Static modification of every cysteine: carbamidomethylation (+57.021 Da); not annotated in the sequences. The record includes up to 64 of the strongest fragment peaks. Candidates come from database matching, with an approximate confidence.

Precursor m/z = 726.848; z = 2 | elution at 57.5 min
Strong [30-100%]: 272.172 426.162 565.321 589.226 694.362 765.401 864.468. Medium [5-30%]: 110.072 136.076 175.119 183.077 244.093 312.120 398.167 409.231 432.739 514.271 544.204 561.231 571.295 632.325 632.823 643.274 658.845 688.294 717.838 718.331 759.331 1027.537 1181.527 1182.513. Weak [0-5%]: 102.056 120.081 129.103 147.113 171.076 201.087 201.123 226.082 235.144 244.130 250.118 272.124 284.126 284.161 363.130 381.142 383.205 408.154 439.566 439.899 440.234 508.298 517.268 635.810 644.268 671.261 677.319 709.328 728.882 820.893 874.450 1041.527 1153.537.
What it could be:
1. (pyro)-QAENYVAEGVHPR (prob. 99%)
PTMs: cyclisation to pyroglutamate on the N-terminus | Intensity explained: 82% | Taxon: Pristionchus pacificus | Observed mass: 1451.681 Da
Annotated peaks: 765.401 [y7], 589.226 [b5], 272.172 [y2], 864.468 [y8], 426.162 [b4], 565.321 [y5], 694.362 [y6], 409.231 [y3], 688.294 [b6], 718.331 [parent-NH3^2+], 561.231 [a5], 175.119 [y1], 1181.527 [b11], 1027.537 [y9], 244.093 [internal EN], 312.120 [b3], 717.838 [parent-H2O^2+], 398.167 [a4], 759.331 [b7], 514.271 [y9^2+], 136.076 [imm(Y)], 571.295 [y10^2+], 432.739 [y8^2+], 110.072 [imm(H)], 183.077 [b2], 226.082 [internal EN-H2O], 383.205 [y7^2+], 671.261 [b6-NH3], 408.154 [b4-H2O], 508.298 [y4], 102.056 [imm(E)], 201.087 [internal AE], 284.126 [a3], 635.810 [y11^2+]

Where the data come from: The study's record names Caenorhabditis briggsae and Pristionchus pacificus. Peptides were produced with trypsin as the protease. The mass spectrometer used was Q Exactive Plus, with HCD as the fragmentation method.